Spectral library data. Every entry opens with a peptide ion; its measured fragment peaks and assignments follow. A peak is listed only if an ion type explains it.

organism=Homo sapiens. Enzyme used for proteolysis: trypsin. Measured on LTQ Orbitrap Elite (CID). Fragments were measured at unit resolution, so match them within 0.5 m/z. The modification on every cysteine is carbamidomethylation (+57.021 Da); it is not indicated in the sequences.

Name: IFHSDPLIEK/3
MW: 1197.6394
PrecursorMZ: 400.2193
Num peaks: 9
147.25 21 y1
276.11 13 y2
300.64 75 y5^2 or b5^2
502.35 19 y4
543.55 81 y9^2
599.53 81 y5
600.45 100 b5
697.57 62 b6
698.38 21 b6 M+1
How sure: 99%